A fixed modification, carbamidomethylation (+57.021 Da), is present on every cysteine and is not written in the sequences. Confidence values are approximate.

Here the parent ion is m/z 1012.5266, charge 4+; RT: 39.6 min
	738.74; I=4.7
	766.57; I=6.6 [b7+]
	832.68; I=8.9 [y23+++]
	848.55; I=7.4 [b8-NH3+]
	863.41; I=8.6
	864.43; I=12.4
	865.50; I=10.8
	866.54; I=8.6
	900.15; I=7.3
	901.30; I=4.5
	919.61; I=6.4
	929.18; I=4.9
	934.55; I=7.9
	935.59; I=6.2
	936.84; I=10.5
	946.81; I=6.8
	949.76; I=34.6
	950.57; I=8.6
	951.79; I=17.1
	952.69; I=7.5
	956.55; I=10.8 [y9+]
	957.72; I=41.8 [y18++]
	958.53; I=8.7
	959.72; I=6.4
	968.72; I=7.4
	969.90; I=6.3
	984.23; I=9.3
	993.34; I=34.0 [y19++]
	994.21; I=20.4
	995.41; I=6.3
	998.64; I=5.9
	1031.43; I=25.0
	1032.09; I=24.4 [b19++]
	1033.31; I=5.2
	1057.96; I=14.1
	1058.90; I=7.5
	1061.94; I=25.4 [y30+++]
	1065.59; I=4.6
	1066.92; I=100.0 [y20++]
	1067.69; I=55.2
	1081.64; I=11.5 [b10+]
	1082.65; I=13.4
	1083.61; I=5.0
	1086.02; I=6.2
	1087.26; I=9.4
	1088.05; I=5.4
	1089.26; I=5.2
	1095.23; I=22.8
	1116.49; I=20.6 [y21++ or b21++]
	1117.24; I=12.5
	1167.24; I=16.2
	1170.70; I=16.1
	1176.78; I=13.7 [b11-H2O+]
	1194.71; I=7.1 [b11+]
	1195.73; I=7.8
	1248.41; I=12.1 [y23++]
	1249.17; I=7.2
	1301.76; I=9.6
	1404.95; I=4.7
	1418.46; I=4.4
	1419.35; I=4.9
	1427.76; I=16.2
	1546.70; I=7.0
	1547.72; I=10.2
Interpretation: LNPDVNLVDTLN(deam)GGEYTVFAPTNAAFDKLPAATIDQLK [35%]; or LNPDVNLVDTLNGGEYTVFAPTN(deam)AAFDKLPAATIDQLK [10%]; or LNPDVNLVDTLNGGEYTVFAPTNAAFDKLPAATIDQLK isolated at M+1 [10%]
Observed mass: 4046.077 Da

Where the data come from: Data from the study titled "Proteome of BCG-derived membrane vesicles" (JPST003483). The material is from Mycobacterium tuberculosis variant bovis BCG. Experimental condition: strain: BCG; material: membrane vesicles; extract: SDS-PAGE in-gel tryptic digest. The proteins were cleaved with trypsin. Mass spectrometer used: LTQ Orbitrap Velos Pro. MS2 resolution: low (0.5 m/z tolerance).